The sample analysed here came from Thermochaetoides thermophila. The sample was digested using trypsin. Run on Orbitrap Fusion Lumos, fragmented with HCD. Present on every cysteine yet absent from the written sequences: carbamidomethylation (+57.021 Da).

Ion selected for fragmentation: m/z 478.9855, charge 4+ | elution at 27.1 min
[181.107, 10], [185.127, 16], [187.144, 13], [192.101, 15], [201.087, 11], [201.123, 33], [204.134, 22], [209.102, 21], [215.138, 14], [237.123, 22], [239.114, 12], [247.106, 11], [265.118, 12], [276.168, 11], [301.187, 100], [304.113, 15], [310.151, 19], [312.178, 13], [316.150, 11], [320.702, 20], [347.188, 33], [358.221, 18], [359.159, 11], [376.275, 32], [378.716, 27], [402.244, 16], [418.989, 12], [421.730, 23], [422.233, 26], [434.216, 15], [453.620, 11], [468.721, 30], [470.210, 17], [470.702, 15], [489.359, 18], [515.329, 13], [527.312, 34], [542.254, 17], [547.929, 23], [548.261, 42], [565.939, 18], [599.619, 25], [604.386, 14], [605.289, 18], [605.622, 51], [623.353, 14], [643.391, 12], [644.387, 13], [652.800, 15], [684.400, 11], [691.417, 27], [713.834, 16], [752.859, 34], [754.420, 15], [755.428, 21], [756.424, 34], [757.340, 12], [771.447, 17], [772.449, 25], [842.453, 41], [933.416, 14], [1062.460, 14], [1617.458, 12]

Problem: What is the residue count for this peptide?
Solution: It contains 18 residues.

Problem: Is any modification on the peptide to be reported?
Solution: Modifications to report: none.

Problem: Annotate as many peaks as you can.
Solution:
ion	m/z
y2 +GK	204.134
y3 +P	301.187
y8	933.416
y9 +E	1062.460
y12^2 +GGK	652.800
y14^2 +TV	752.859
y15^3 +H	547.929
y17^3 +TA	605.289
b2 +VT	201.123
b14^2	713.834
internal TAH	310.151
y15^3 iso1	548.261

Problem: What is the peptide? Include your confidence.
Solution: VTAHTVGGKEEGEMWPGK
Conf.: 0.99